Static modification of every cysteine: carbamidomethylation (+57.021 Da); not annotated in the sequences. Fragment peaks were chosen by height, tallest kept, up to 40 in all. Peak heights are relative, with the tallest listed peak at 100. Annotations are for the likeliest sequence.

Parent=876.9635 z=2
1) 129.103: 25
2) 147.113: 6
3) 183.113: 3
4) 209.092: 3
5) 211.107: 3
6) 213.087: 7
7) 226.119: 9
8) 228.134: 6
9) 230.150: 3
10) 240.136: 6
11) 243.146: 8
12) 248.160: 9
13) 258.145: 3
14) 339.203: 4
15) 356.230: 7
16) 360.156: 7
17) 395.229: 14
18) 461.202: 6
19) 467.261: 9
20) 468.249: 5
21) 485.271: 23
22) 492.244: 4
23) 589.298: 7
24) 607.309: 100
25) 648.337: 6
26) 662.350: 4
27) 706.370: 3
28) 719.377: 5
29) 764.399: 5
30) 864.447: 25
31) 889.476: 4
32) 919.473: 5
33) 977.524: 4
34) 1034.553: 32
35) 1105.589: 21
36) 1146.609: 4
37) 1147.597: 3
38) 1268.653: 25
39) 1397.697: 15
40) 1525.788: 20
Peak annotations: 129.10 is y1-H2O+, 147.11 is y1+, 211.11 is b2-NH3+, 213.09 is int(PD), 228.13 is b2+, 230.15 is y2-H2O+, 240.14 is int(KE-H2O), 243.15 is int(NK), 248.16 is y2+, 258.15 is int(KE), 339.20 is b3-NH3+, 356.23 is b3+, 360.16 is int(PDF), 395.23 is y3+, 461.20 is int(PDFT), 467.26 is b4-H2O+, 468.25 is b4-NH3+, 485.27 is b4+, 492.24 is y4-H2O+, 589.30 is y5-H2O+, 607.31 is y5+, 648.34 is b5+, 706.37 is y6+, 719.38 is b6+, 864.45 is y8+, 889.48 is b8+, 977.52 is y9+, 1034.55 is y10+, 1105.59 is y11+, 1146.61 is b11+, 1268.65 is y12+, 1397.70 is y13+, 1525.79 is y14+
Peptide matches:
1. LNKEYAGITGVPDFTK, probability 0.99
Modified residues: none
Molecular formula: C80H125N19O25
Calculated monoisotopic mass: 1751.9094 Da
Bonds covered: 12 of 15
Residues whose order the peaks leave open: L1-N2, T9-G10, P12-D13

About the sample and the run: The sample comes from Verticillium dahliae JR2. Experimental condition: strain: JR2; material: mycelium; medium: potato dextrose medium; time: 72 h growth; extract: GFP-Trap affinity pull-down. The protease used was trypsin. The mass spectrometer was Q Exactive HF. The software merged each recognised isotope cluster into one peak at charge 1.